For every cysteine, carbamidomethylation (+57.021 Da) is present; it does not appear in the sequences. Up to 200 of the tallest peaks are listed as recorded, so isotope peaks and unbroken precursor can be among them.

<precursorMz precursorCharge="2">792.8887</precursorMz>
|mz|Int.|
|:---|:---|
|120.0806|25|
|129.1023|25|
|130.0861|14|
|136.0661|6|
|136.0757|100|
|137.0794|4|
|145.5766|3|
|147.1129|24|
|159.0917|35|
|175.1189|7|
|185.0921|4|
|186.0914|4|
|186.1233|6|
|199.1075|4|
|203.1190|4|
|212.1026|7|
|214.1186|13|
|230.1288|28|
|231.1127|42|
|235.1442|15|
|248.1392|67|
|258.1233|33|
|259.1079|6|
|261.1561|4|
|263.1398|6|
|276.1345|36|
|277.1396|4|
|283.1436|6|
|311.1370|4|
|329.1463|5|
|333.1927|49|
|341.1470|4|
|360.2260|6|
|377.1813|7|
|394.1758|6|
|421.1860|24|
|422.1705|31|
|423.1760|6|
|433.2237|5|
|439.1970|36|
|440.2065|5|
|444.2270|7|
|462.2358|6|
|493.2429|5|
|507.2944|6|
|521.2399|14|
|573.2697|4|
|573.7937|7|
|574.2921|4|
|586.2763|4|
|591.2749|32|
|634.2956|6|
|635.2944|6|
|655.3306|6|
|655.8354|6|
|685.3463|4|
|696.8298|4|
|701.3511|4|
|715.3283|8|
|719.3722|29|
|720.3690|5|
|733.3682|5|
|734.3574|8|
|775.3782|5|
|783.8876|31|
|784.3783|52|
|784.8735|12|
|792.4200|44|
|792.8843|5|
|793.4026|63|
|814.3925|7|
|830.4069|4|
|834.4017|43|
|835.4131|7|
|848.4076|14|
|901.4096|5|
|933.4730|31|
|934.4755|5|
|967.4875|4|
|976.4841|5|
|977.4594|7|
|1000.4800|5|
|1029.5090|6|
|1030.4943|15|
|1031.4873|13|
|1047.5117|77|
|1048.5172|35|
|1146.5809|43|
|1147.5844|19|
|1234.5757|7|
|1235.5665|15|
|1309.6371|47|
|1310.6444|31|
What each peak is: [(147.1129, "y1 +K"), (333.1927, "y2 +W"), (462.2358, "y3 +E"), (591.2749, "y4 +E"), (719.3722, "y5 +K"), (834.4017, "y6 +D"), (933.4730, "y7 +V"), (1047.5117, "y8 +N"), (1146.5809, "y9 +V"), (573.7937, "y9^2+"), (1309.6371, "y10 +Y"), (655.3306, "y10^2+"), (276.1345, "b2 +QF"), (439.1970, "b3 +Y"), (129.1023, "y1-H2O"), (130.0861, "y1-NH3"), (444.2270, "y3-H2O"), (573.2697, "y4-H2O"), (1029.5090, "y8-H2O"), (1030.4943, "y8-NH3"), (258.1233, "b2-H2O"), (259.1079, "b2-NH3"), (421.1860, "b3-H2O"), (422.1705, "b3-NH3"), (521.2399, "b4-NH3"), (634.2956, "b5-H2O"), (733.3682, "b6-H2O"), (734.3574, "b6-NH3"), (976.4841, "b8-H2O"), (1234.5757, "b10-H2O"), (1235.5665, "b10-NH3"), (248.1392, "a2"), (783.8876, "prec-H2O^2+"), (784.3783, "prec-NH3^2+"), (792.8843, "prec^2+"), (186.1233, "int(VN-CO)"), (214.1186, "int(VN)"), (235.1442, "int(YV-CO)"), (263.1398, "int(YV)"), (283.1436, "int(FY-CO)"), (311.1370, "int(FY)"), (329.1463, "int(NVD)"), (377.1813, "int(YVN)"), (120.0806, "imm(F)"), (136.0757, "imm(Y)"), (159.0917, "imm(W)"), (137.0794, "imm(Y) iso1"), (277.1396, "b2 iso1"), (423.1760, "b3-NH3 iso1"), (574.2921, "y9^2+ iso1"), (655.8354, "y10^2+ iso1"), (720.3690, "y5 iso1"), (784.8735, "prec-NH3^2+ iso1"), (934.4755, "y7 iso1"), (1048.5172, "y8 iso1"), (1147.5844, "y9 iso1"), (1310.6444, "y10 iso1")]
Proposed peptide: QFYVNVDKEEWK - 0.99
Calculated monoisotopic mass: 1583.7620 Da; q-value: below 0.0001; Stretches of unproven order: Q1-F2

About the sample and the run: This one is from Solanum lycopersicum. Sample conditions: strain: Micro-Tom; material: stamens from 10 mm floral buds. For digestion, trypsin was used. The mass spectrometer used for acquisition was Q Exactive.